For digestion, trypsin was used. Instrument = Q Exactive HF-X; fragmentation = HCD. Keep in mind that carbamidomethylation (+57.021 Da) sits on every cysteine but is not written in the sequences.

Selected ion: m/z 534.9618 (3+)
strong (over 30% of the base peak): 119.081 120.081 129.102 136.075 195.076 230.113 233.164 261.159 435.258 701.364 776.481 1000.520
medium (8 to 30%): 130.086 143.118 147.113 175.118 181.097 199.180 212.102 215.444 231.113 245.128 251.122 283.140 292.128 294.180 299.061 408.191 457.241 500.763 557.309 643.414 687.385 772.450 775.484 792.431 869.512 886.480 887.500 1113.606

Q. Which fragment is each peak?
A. 147.113 is y1+ +K, 294.180 is y2+ +F, 457.241 is y3+ +Y, 701.364 is y5+ +PF, 886.480 is y7+ +GK, 1000.520 is y8+ +N, 500.763 is y8++, 1113.606 is y9+ +I, 557.309 is y9++, 687.385 is y11++ +FL, 230.113 is b2+ +TQ, 129.102 is y1-H2O+, 130.086 is y1-NH3+, 212.102 is b2-H2O+, 233.164 is internal FL-CO, 245.128 is internal PF, 261.159 is internal FL, 408.191 is internal PFY, 120.081 is Imm-F, 136.075 is Imm-Y

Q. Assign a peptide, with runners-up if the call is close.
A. TQFLINGKPFYFK (prob. 99%)

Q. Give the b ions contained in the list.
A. b2.

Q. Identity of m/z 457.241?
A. The ion observed at m/z 457.241 is y3+. It represents the last 3 residues (YFK), charge 1+.

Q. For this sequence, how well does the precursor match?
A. Referenced to the computed m/z of 534.9608, the error is +1.9 ppm.